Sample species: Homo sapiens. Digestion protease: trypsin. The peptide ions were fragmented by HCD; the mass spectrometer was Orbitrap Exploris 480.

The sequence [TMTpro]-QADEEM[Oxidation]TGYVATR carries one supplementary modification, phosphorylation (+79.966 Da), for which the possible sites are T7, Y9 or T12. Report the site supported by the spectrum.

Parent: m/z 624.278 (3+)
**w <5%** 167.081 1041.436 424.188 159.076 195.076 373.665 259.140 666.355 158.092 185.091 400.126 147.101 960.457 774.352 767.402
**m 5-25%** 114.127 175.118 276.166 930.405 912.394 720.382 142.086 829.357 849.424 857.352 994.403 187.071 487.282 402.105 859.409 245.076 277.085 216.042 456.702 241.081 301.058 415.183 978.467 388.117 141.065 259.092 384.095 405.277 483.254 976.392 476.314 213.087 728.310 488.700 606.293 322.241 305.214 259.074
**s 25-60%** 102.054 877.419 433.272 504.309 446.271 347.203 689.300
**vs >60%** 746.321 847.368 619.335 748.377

The modification sits at Y9, so the peptide is [TMTpro]-QADEEM[Oxidation]TGY[Phospho]VATR. It is Y9, and not T7, that fits y6^2+ at 373.665, y5 at 689.300 and y6 at 746.321. The modification must be on Y9, not on T12, to fit y2 at 276.166, y3 at 347.203 and y4 at 446.271.

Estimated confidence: secure
Peaks accounted for: imm(E) = 102.05; int. TG-18 = 141.07; y1-17 = 158.09; int. TG = 159.08; y1 = 175.12; int. AD = 187.07; imm(Y(ph)) = 216.04; int. EE-18 = 241.08; int. DE = 245.08; int. EM[Oxidation]-18 = 259.07; int. EE = 259.09; y2-17 = 259.14; y2 = 276.17; int. EM[Oxidation] = 277.09; int. GY[Phospho] = 301.06; intact tag = 305.21; y3 = 347.20; y6^2+ = 373.67; int. TGY[Phospho]-18 = 384.10; int. GY[Phospho]V = 400.13; int. TGY[Phospho] = 402.11; a1 = 405.28; y7-18^2+ = 415.18; y7^2+ = 424.19; b1 = 433.27; y4 = 446.27; a2 = 476.31; b2-17 = 487.28; y8-18^2+ = 488.70; b2 = 504.31; b3 = 619.34; y5 = 689.30; a4 = 720.38; y6-18 = 728.31; y6 = 746.32; b4 = 748.38; y7-18 = 829.36; y7 = 847.37; a5 = 849.42; b5-18 = 859.41; b5 = 877.42; y8-64 = 930.41; b6-64 = 960.46; y8-18 = 976.39; y8 = 994.40